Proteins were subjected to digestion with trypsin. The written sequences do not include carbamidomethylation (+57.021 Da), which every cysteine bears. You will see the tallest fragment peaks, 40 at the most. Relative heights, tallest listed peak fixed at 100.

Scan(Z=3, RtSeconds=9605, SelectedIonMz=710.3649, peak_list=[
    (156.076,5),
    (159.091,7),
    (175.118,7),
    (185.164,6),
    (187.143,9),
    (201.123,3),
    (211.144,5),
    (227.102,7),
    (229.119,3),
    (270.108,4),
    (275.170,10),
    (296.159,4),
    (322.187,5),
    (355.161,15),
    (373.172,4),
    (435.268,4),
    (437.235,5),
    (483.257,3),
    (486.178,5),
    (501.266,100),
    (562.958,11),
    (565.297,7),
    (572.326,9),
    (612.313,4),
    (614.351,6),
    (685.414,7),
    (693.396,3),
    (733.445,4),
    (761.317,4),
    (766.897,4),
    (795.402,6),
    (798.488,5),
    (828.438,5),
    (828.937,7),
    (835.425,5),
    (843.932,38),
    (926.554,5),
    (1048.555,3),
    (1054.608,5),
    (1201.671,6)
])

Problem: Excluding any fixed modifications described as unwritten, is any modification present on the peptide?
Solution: Yes, this peptide carries cyclisation to pyroglutamate on the N-terminus.

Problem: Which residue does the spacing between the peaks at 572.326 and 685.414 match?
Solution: The gap is 113.088, which matches leucine or isoleucine (L/I), residue mass 113.084.

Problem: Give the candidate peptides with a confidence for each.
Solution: (pyro)-QALFPGDSEFQQLLHIFR (99%)

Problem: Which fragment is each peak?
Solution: 843.93 [y14++]; 572.33 [y4+]; 175.12 [y1+]; 685.41 [y5+]; 1201.67 [y9+]; 795.40 [y13++]; 322.19 [y2+]; 798.49 [y6+]; 1054.61 [y8+]; 835.43 [y14-NH3++]; 926.55 [y7+]; 486.18 [int. PGDSE]; 296.16 [b3+]; 435.27 [y3+]; 766.90 [y12++]; 270.11 [int. PGD]

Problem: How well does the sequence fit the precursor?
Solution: Compared with the calculated m/z (710.3653), the error amounts to -0.6 ppm.

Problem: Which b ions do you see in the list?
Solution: b3.

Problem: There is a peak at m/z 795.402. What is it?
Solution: The peak at m/z 795.402 comes from y13++, that is, the last 13 residues (GDSEFQQLLHIFR), charge 2+.